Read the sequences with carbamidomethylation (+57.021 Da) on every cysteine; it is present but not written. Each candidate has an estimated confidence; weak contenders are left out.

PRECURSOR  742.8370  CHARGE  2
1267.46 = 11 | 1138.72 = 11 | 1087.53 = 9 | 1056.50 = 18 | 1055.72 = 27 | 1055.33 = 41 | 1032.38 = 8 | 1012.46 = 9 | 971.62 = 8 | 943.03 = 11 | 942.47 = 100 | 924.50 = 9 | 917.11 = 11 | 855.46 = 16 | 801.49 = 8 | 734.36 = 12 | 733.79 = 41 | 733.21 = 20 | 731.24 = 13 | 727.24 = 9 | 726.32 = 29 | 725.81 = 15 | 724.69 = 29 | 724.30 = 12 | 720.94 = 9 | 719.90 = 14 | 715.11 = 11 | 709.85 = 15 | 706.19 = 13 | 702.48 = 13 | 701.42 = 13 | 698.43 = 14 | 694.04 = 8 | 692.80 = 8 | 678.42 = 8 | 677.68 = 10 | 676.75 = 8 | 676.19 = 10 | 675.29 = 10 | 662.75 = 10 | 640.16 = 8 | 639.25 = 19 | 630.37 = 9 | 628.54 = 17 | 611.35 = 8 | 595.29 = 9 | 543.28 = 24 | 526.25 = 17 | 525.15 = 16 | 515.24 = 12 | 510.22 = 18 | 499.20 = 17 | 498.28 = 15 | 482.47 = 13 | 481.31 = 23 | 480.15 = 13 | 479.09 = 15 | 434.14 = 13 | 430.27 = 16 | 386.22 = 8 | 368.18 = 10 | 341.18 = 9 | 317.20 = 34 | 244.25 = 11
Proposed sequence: SNDLLSESEYEAK 99%
Modified residues: none | Formula: C62H97N15O27 | Theoretical neutral mass: 1483.6678 Da | Explained intensity: 43% | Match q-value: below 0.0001 | Organism: Prymnesium parvum | Neutral mass: 1483.659 Da | Residues the ladder does not order: S1-D3, A12-K13
Annotated peaks: 317.20 b3, 430.27 b4, 510.22 y4, 515.24 a5, 525.15 b5-18, 526.25 b5-17, 543.28 b5, 630.37 b6, 639.25 y5, 640.16 y5 isotope, 726.32 y6, 727.24 y6 isotope, 733.79 parent-18^2, 855.46 y7, 942.47 y8, 1055.33 y9, 1138.72 b10, 1267.46 b11

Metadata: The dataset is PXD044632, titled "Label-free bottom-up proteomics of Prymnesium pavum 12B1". The biological source of the sample is Prymnesium parvum. Sample conditions: strain: 12B1; material: lyophilized cell pellet; extract: tryptic peptides (urea/SDS lysate). The sample was digested using trypsin. Fragmentation was carried out by CID, with Orbitrap Fusion as the instrument. Fragments were measured at unit resolution, so match them within 0.5 m/z.